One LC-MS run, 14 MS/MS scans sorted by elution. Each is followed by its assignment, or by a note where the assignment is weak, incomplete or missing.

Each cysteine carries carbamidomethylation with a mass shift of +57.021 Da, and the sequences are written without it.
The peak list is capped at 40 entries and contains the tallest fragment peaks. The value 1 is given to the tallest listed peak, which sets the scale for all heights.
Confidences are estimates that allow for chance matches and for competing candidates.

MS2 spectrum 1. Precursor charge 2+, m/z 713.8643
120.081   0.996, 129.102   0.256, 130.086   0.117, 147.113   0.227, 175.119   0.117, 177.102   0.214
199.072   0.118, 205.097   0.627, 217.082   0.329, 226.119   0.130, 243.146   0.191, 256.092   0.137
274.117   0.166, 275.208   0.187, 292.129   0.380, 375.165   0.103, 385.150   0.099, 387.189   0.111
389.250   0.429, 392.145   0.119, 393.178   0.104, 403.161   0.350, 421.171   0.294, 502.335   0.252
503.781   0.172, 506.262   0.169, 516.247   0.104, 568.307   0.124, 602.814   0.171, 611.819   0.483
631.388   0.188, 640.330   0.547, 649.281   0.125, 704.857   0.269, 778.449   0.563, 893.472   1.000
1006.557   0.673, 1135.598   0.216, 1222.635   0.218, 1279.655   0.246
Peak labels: 147.113 [y1 +K]; 275.208 [y2 +K]; 389.250 [y3 +N]; 502.335 [y4 +I]; 778.449 [y6 +FE]; 893.472 [y7 +D]; 1006.557 [y8 +L]; 503.781 [y8^2]; 1135.598 [y9 +E]; 568.307 [y9^2]; 1222.635 [y10 +S]; 611.819 [y10^2]; 1279.655 [y11 +G]; 640.330 [y11^2]; 205.097 [b2 +FG]; 292.129 [b3 +S]; 421.171 [b4 +E]; 649.281 [b6 +LD]; 129.102 [y1-H2O]; 130.086 [y1-NH3]; 602.814 [y10-H2O^2]; 274.117 [b3-H2O]; 403.161 [b4-H2O]; 516.247 [b5-H2O]; 177.102 [a2]; 393.178 [a4]; 704.857 [precursor-H2O^2]; 199.072 [internal SE-H2O]; 217.082 [internal SE]; 243.146 [internal NK]; 387.189 [internal GSEL]; 392.145 [internal DFE]; 120.081 [immonium F]
ID: FGSELDFEINKK (0.75)

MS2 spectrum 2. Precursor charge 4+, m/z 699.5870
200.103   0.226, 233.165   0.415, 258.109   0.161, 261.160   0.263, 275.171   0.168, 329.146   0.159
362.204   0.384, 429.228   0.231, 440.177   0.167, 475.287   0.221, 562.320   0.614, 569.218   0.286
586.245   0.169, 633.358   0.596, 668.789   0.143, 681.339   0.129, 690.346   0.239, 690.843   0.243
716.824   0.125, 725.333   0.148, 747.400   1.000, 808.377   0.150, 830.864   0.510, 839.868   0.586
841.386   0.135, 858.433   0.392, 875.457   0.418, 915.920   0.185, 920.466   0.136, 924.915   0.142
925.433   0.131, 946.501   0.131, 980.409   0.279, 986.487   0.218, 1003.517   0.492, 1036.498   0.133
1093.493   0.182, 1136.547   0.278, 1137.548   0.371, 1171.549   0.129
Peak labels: 275.171 [y3 +GAK]; 362.204 [y4 +S]; 475.287 [y5 +L]; 562.320 [y6 +S]; 633.358 [y7 +A]; 747.400 [y8 +N]; 875.457 [y9 +Q]; 946.501 [y10 +A]; 1003.517 [y11 +G]; 858.433 [y17^2]; 200.103 [b2 +QA]; 329.146 [b3 +E]; 586.245 [b5 +QE]; 668.789 [b12^2]; 725.333 [b13^2 +L]; 839.868 [b15^2 +ND]; 924.915 [b17^2 +LG]; 429.228 [y9-H2O^2]; 986.487 [y11-NH3]; 440.177 [b4-NH3]; 569.218 [b5-NH3]; 716.824 [b13-NH3^2]; 830.864 [b15-H2O^2]; 915.920 [b17-H2O^2]; 258.109 [internal EQ]
ID: QAEQELGDAHEQLNDLGAQNASLSGAK picked at isotope +1 (0.98)

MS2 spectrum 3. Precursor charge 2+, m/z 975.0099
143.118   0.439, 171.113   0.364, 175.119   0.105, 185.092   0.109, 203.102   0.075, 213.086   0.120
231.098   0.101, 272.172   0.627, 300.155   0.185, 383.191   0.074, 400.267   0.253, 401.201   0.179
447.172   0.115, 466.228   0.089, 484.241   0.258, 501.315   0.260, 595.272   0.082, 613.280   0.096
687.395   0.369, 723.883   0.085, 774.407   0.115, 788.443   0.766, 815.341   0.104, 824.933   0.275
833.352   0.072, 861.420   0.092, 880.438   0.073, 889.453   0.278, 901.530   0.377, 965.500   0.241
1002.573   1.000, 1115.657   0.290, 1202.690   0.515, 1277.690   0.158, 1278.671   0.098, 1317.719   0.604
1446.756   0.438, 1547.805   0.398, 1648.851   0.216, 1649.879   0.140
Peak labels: 175.119 [y1 +R]; 272.172 [y2 +P]; 400.267 [y3 +K]; 501.315 [y4 +T]; 687.395 [y5 +W]; 788.443 [y6 +T]; 901.530 [y7 +I]; 1002.573 [y8 +T]; 1115.657 [y9 +I]; 1202.690 [y10 +S]; 1317.719 [y11 +D]; 1446.756 [y12 +E]; 723.883 [y12^2]; 1547.805 [y13 +T]; 774.407 [y13^2]; 1648.851 [y14 +T]; 824.933 [y14^2]; 889.453 [y15^2 +E]; 171.113 [b2 +GI]; 300.155 [b3 +E]; 401.201 [b4 +T]; 833.352 [b8]; 383.191 [b4-H2O]; 484.241 [b5-H2O]; 613.280 [b6-H2O]; 815.341 [b8-H2O]; 143.118 [a2]; 965.500 [precursor-H2O^2]; 185.092 [internal TT-H2O]; 203.102 [internal TT]; 213.086 [internal ET-H2O]; 231.098 [internal ET]; 447.172 [internal TTED]
ID: GIETTEDSITITWTKPR picked at isotope +1 (0.99)

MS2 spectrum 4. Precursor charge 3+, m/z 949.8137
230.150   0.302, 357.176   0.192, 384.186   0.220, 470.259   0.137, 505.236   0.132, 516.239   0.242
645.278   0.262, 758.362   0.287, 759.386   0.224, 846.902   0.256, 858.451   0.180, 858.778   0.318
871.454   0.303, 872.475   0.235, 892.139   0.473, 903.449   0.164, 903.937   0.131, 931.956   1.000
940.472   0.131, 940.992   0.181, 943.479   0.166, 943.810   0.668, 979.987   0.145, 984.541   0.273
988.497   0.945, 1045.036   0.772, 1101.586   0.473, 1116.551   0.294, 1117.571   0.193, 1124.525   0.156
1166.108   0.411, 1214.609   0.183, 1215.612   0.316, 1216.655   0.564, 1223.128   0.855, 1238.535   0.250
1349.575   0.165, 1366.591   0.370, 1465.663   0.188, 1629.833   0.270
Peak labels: 505.236 [y8^2]; 1238.535 [y10 +ND]; 1366.591 [y11 +Q]; 1465.663 [y12 +V]; 846.902 [y14^2 +NL]; 903.449 [y15^2 +L]; 931.956 [y16^2 +G]; 988.497 [y17^2 +L]; 1045.036 [y18^2 +L]; 1101.586 [y19^2 +L]; 1166.108 [y20^2 +E]; 1223.128 [y21^2 +N]; 858.451 [y22^3 +K]; 892.139 [y23^3 +T]; 516.239 [b5]; 645.278 [b6 +E]; 758.362 [b7 +L]; 871.454 [b8 +L]; 984.541 [b9 +L]; 1349.575 [y11-NH3]; 979.987 [y17-NH3^2]; 1214.609 [y21-NH3^2]; 384.186 [b4-H2O]; 1117.571 [b20-H2O^2]; 943.479 [precursor-H2O^3]; 943.810 [precursor-NH3^3]; 230.150 [internal TK]; 357.176 [internal NEL]; 470.259 [internal NELL]; 858.778 [y22^3+i]
ID: GDTKNELLLGLNLVQNDEERNNGYK picked at isotope +1 (0.99)

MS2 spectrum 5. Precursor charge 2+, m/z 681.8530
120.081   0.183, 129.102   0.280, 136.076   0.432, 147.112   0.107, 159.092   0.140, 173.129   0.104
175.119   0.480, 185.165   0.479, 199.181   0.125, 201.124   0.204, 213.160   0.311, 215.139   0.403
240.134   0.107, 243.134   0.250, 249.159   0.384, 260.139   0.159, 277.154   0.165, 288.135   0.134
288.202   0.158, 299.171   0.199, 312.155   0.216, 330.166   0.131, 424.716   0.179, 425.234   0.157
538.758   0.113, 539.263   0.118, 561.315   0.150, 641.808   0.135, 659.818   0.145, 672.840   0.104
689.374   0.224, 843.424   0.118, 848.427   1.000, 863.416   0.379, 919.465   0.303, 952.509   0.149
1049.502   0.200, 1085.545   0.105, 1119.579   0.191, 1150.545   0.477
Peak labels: 175.119 [y1 +R]; 848.427 [y7]; 424.716 [y7^2]; 919.465 [y8 +A]; 1119.579 [y10 +SL]; 243.134 [b2 +EL]; 330.166 [b3 +S]; 312.155 [b3-H2O]; 215.139 [a2]; 672.840 [precursor-NH3^2]; 120.081 [immonium F]
ID: ELSLAPNVTFDR picked at isotope +1 (0.65)

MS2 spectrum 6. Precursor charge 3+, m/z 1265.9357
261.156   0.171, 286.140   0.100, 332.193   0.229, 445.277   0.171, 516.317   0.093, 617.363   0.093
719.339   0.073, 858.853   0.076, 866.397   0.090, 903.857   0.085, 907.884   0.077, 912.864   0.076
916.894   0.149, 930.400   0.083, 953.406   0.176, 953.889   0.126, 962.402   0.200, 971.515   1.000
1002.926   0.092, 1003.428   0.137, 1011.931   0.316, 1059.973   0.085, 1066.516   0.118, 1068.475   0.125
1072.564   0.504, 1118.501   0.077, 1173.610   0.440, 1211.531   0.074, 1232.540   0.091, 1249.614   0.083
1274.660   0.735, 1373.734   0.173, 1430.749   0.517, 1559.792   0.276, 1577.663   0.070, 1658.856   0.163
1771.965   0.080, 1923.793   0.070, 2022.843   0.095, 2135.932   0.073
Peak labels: 261.156 [y2 +NK]; 332.193 [y3 +A]; 445.277 [y4 +L]; 516.317 [y5 +A]; 617.363 [y6 +T]; 971.515 [y9 +PEQ]; 1072.564 [y10 +T]; 1173.610 [y11 +T]; 1274.660 [y12 +T]; 1373.734 [y13 +V]; 1430.749 [y14 +G]; 1559.792 [y15 +E]; 1658.856 [y16 +V]; 1232.540 [b11]; 1577.663 [b14 +DET]; 912.864 [b16^2 +SC]; 1923.793 [b17 +V]; 962.402 [b17^2]; 2022.843 [b18 +V]; 1011.931 [b18^2]; 2135.932 [b19 +I]; 1068.475 [b19^2]; 903.857 [b16-H2O^2]; 953.889 [b17-NH3^2]; 1002.926 [b18-H2O^2]; 1003.428 [b18-NH3^2]; 286.140 [internal VEG]
ID: YTCVATNEHGVDETSCVVIVEGVTTTPEQTALANK picked at isotope +2 (0.99)

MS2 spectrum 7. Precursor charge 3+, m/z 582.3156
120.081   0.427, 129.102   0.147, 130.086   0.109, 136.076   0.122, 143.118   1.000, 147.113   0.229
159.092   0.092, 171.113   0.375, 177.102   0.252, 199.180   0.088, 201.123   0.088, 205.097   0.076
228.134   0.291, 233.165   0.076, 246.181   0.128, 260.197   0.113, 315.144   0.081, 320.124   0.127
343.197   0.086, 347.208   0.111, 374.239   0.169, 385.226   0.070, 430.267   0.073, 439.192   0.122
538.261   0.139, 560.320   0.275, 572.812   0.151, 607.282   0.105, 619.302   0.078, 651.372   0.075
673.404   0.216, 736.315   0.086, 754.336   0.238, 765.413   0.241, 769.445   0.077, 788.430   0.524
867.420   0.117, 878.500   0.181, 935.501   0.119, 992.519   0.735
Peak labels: 147.113 [y1 +K]; 260.197 [y2 +L]; 651.372 [y5 +YDL]; 765.413 [y6 +N]; 878.500 [y7 +I]; 439.192 [b4]; 538.261 [b5 +V]; 754.336 [b7 +SE]; 867.420 [b8 +I]; 129.102 [y1-H2O]; 130.086 [y1-NH3]; 607.282 [b6-H2O]; 136.076 [immonium Y]
ID: HDSVVSEIINYDLLK (0.90)

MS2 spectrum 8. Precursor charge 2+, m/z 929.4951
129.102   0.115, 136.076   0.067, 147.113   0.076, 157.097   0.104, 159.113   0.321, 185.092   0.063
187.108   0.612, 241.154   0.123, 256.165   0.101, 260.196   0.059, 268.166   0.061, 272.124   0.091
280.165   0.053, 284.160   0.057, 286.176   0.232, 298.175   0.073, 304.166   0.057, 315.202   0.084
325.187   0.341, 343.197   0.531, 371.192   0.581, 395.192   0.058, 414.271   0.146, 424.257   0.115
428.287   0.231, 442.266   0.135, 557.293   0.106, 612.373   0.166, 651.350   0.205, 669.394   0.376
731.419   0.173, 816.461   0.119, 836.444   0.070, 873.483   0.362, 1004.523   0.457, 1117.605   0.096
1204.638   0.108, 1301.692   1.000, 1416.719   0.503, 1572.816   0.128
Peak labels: 147.113 [y1 +K]; 260.196 [y2 +I]; 428.287 [y4 +PA]; 612.373 [y6 +PS]; 669.394 [y7 +G]; 816.461 [y8 +F]; 873.483 [y9 +G]; 1004.523 [y10 +M]; 1117.605 [y11 +I]; 1204.638 [y12 +S]; 1301.692 [y13 +P]; 651.350 [y13^2]; 1416.719 [y14 +D]; 1572.816 [y16 +GV]; 836.444 [y17^2 +V]; 187.108 [b2 +SV]; 286.176 [b3 +V]; 343.197 [b4 +G]; 442.266 [b5 +V]; 557.293 [b6 +D]; 129.102 [y1-H2O]; 268.166 [b3-H2O]; 325.187 [b4-H2O]; 424.257 [b5-H2O]; 159.113 [a2]; 315.202 [a4]; 414.271 [a5]; 157.097 [internal VG]; 185.092 [internal PS]; 256.165 [internal VVG]; 272.124 [internal GVD]; 280.165 [internal PSI-H2O]; 298.175 [internal PSI]; 371.192 [internal VGVD]
ID: SVVGVDPSIMGFGPSPAIK (0.99)

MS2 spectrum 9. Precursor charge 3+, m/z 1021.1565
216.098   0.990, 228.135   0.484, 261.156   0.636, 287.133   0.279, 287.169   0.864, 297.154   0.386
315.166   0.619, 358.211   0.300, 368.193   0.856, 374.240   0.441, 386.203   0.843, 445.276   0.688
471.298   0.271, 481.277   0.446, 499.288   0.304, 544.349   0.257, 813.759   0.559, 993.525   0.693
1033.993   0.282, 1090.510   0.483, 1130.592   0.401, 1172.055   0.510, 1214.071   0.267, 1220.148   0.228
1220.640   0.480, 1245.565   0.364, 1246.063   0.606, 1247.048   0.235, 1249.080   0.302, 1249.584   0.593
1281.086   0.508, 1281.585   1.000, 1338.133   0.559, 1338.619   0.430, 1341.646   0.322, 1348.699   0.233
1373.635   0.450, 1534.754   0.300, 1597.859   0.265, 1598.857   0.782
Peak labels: 261.156 [y2 +NK]; 374.240 [y3 +L]; 445.276 [y4 +A]; 544.349 [y5 +V]; 1130.592 [y10]; 1348.699 [y12 +FA]; 1534.754 [y14 +AD]; 1090.510 [y20^2]; 1172.055 [y21^2 +Y]; 1245.565 [y22^2 +M[Oxidation]]; 1281.086 [y23^2 +A]; 216.098 [b3 +SAG]; 315.166 [b4 +V]; 386.203 [b5 +A]; 499.288 [b6 +L]; 1249.080 [y23-CH4SO^2]; 297.154 [b4-H2O]; 368.193 [b5-H2O]; 481.277 [b6-H2O]; 287.169 [a4]; 358.211 [a5]; 228.135 [internal QV]; 1246.063 [y22^2+i]; 1249.584 [y23-CH4SO^2+i]; 1281.585 [y23^2+i]
ID: SAGVALAM[Oxidation]YNTDDSIADFAHSSFQVALNK picked at isotope +2 (0.99)

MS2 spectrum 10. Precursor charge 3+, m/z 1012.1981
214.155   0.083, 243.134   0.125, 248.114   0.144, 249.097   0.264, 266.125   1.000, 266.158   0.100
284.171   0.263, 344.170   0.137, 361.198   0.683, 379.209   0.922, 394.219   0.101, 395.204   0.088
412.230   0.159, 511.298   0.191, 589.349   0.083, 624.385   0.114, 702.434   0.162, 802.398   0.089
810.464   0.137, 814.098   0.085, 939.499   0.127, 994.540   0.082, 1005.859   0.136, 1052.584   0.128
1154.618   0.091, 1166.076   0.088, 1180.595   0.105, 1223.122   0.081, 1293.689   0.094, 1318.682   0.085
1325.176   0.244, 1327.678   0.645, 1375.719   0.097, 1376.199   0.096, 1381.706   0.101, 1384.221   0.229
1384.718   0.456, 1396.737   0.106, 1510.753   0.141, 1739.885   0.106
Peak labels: 284.171 [y2 +HK]; 412.230 [y3 +Q]; 511.298 [y4 +V]; 624.385 [y5 +L]; 810.464 [y6 +W]; 939.499 [y7 +E]; 1052.584 [y8 +L]; 1381.706 [y11 +DDV]; 1510.753 [y12 +E]; 1739.885 [y14 +TK]; 1166.076 [y19^2]; 1327.678 [y22^2 +PII]; 1384.221 [y23^2 +I]; 266.125 [b2 +HQ]; 379.209 [b3 +I]; 589.349 [b5 +PI]; 702.434 [b6 +I]; 994.540 [b8 +YE]; 1180.595 [b10 +GE]; 1293.689 [b11 +L]; 394.219 [y3-H2O]; 395.204 [y3-NH3]; 1318.682 [y22-H2O^2]; 1375.719 [y23-NH3^2]; 248.114 [b2-H2O]; 249.097 [b2-NH3]; 361.198 [b3-H2O]; 1005.859 [precursor-NH3^3]; 243.134 [internal EL]; 1384.718 [y23^2+i]
ID: HQIPIIYEGELTKEDDVLEWLVQHK picked at isotope +2 (0.99)

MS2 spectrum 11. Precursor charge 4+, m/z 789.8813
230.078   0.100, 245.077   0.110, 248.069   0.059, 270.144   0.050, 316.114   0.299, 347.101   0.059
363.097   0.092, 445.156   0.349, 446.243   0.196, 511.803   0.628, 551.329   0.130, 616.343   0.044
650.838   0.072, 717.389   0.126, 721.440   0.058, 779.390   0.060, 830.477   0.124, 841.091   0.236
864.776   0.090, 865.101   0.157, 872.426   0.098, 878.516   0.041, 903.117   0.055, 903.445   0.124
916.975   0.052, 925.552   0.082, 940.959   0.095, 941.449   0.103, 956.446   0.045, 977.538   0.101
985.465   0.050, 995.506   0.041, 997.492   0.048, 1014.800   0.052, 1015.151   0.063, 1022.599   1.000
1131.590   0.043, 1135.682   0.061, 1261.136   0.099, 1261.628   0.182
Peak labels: 616.343 [y6]; 717.389 [y7 +T]; 830.477 [y8 +L]; 977.538 [y9 +F]; 650.838 [y12^2 +GEH]; 779.390 [y15^2 +AAD]; 872.426 [y16^2 +W]; 940.959 [y17^2 +H]; 997.492 [y18^2 +L]; 1261.136 [y23^2]; 841.091 [y23^3]; 864.776 [y24^3 +A]; 903.117 [y25^3 +D]; 985.465 [y27^3 +SC]; 956.446 [b18^2]; 270.144 [b3-H2O]; 347.101 [internal CDA]; 363.097 [internal SCD]; 903.445 [y25^3+i]; 1261.628 [y23^2+i]
ID: ISSCDAPDTTLLHWAADGEHFLTATTAPR picked at isotope +2 (0.99)

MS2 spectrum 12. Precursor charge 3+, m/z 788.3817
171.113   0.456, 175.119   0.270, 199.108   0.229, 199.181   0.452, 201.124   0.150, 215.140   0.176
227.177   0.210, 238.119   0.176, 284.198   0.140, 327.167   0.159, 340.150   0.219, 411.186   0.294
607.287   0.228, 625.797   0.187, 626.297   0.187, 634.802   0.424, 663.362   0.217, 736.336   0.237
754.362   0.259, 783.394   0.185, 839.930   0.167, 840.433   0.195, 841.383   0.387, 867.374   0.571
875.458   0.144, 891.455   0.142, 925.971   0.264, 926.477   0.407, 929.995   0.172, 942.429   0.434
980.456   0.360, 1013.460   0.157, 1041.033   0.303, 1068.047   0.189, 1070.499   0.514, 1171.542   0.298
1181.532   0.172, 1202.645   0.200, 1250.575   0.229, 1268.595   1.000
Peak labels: 175.119 [y1 +R]; 607.287 [y5]; 754.362 [y6 +F]; 841.383 [y7 +S]; 942.429 [y8 +T]; 1013.460 [y9 +A]; 1070.499 [y10 +G]; 1171.542 [y11 +T]; 1268.595 [y12 +P]; 634.802 [y12^2]; 736.336 [b6]; 867.374 [b7 +M]; 980.456 [b8 +I]; 1250.575 [y12-H2O]; 625.797 [y12-H2O^2]; 626.297 [y12-NH3^2]; 171.113 [internal PT-CO]; 199.108 [internal PT]; 199.181 [internal IL-CO]; 227.177 [internal IL]; 327.167 [internal PTGA]
ID: LAM[Oxidation]QEFMILPTGATSFTEAMR picked at isotope +2 (0.95)

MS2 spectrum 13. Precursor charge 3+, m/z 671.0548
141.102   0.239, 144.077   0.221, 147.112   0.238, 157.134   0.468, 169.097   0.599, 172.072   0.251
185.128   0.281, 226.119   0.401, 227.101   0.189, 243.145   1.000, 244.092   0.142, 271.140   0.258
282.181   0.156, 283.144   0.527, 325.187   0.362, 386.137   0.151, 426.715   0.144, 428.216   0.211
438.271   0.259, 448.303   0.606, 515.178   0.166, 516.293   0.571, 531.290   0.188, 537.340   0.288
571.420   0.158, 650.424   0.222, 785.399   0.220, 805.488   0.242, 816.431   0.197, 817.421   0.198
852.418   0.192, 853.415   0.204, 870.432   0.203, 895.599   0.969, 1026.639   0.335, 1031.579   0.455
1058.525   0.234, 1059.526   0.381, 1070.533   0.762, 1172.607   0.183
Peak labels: 147.112 [y1 +K]; 571.420 [y5]; 895.599 [y8 +PQV]; 448.303 [y8^2]; 1026.639 [y9 +M]; 185.128 [b2 +AL]; 428.216 [b4 +QD]; 870.432 [b8]; 852.418 [b8-H2O]; 157.134 [a2]; 325.187 [internal PQV]; 438.271 [internal PQVL]; 537.340 [internal PQVLV]; 650.424 [internal PQVLVL]; 853.415 [b8-H2O+i]
ID: ALQDINNTIMPQVLVLVK picked at isotope +2 (0.90)

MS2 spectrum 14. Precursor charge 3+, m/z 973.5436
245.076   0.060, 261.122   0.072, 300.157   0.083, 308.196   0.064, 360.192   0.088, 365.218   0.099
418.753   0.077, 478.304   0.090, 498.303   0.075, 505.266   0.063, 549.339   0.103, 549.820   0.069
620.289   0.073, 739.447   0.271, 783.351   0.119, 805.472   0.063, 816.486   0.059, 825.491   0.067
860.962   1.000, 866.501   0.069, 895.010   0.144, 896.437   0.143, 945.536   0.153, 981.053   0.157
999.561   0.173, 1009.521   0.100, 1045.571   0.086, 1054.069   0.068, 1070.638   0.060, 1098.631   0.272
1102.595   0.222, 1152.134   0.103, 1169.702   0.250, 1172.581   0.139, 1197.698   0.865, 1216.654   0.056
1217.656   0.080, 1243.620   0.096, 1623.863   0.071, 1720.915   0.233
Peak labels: 505.266 [y4]; 620.289 [y5 +D]; 783.351 [y6 +Y]; 896.437 [y7 +I]; 1009.521 [y8 +I]; 1172.581 [y9 +Y]; 1243.620 [y10 +A]; 1623.863 [y14]; 1720.915 [y15 +P]; 860.962 [y15^2]; 498.303 [b4]; 739.447 [b6 +QI]; 418.753 [b7^2 +P]; 999.561 [b8 +Y]; 1098.631 [b9 +V]; 549.820 [b9^2]; 1197.698 [b10 +V]; 1070.638 [a9]; 1169.702 [a10]; 261.122 [internal PY]; 308.196 [internal PPL]; 360.192 [internal PYV]; 365.218 [internal PPLG]; 478.304 [internal PPLGL]; 549.339 [internal PPLGLA]
ID: RILDQIPYVVPPLGLAYIIYDQTEK picked at isotope +1 (0.99)

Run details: The analysed material came from Psylliodes chrysocephalus. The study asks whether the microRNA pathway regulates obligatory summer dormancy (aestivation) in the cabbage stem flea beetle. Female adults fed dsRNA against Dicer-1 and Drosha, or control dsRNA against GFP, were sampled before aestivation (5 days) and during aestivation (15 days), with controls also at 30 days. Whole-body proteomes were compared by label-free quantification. The protease used was trypsin. Fragmentation by HCD; spectra measured on Q Exactive.